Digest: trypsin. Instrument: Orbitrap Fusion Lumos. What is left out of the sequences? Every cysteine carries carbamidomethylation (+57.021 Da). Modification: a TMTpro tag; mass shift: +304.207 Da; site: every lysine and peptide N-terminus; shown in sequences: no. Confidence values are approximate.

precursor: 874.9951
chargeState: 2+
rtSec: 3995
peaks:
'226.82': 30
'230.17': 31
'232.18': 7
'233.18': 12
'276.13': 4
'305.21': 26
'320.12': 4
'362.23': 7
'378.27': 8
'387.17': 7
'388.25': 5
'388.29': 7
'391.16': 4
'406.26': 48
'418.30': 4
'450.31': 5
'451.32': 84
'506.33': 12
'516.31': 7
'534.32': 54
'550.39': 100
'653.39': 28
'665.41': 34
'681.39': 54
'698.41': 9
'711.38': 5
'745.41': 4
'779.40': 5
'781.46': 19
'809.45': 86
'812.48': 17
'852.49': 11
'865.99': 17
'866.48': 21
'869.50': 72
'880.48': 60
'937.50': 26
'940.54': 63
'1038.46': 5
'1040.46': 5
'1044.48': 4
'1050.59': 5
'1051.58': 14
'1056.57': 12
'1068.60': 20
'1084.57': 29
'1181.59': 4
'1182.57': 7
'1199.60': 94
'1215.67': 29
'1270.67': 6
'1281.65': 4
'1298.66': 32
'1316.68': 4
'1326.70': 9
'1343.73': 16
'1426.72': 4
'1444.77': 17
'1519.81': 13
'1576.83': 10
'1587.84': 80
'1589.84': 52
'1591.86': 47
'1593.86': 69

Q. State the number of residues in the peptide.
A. 10 residues in total.

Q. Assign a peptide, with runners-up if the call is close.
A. TQFQAGFDVK - 99%

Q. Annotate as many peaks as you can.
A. 276.13 int. QF, 305.21 whole tag, 320.12 int. GFD, 378.27 a1+, 391.16 int. AGFD, 406.26 b1+, 451.32 y1+, 506.33 a2+, 516.31 b2-H2O+, 534.32 b2+, 550.39 y2+, 653.39 a3+, 665.41 y3+, 681.39 b3+, 781.46 a4+, 809.45 b4+, 812.48 y4+, 852.49 a5+, 865.99 prec-H2O++, 866.48 prec-NH3++, 869.50 y5+, 880.48 b5+, 937.50 b6+, 940.54 y6+, 1050.59 y7-H2O+, 1051.58 y7-NH3+, 1056.57 a7+, 1068.60 y7+, 1084.57 b7+, 1181.59 b8-H2O+, 1182.57 b8-NH3+, 1199.60 b8+, 1215.67 y8+, 1270.67 a9+, 1281.65 b9-NH3+, 1298.66 b9+, 1326.70 y9-NH3+, 1343.73 y9+

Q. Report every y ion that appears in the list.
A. y1, y2, y3, y4, y5, y6, y7, y8 and y9.

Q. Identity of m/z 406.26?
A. The ion b1+ gives the peak at m/z 406.26; it corresponds to the first residue (T), charge 1+.